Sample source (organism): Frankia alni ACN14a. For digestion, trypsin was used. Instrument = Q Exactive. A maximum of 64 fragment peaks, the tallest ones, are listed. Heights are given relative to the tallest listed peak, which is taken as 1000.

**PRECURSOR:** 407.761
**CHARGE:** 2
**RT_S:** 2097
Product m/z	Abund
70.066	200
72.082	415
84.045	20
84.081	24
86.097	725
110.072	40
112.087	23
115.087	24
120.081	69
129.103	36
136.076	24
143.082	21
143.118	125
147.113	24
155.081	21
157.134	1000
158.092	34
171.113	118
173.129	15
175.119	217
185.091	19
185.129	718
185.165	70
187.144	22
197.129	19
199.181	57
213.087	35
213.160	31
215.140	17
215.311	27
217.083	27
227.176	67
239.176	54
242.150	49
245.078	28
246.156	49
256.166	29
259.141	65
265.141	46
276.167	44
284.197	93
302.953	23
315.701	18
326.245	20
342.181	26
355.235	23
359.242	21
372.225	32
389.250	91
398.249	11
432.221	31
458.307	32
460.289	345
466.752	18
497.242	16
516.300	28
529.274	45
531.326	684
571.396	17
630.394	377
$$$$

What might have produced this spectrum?
ALVAALTR (very strong)

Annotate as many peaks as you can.
175.119 [y1], 276.167 [y2], 389.250 [y3], 460.289 [y4], 531.326 [y5], 630.394 [y6], 315.701 [y6(2+)], 185.129 [b2], 284.197 [b3], 355.235 [b4], 158.092 [y1-NH3], 259.141 [y2-NH3], 372.225 [y3-NH3], 157.134 [a2], 115.087 [int(AA-CO)], 143.082 [int(AA)], 143.118 [int(VA-CO)], 171.113 [int(VA)], 185.165 [int(LV-CO)], 187.144 [int(LT-CO)], 197.129 [int(LT-H2O)], 213.160 [int(LV)], 215.140 [int(LT)], 242.150 [int(VAA)], 256.166 [int(AAL)], 72.082 [imm. V], 86.097 [imm. L/I], 112.087 [imm. R-NH3]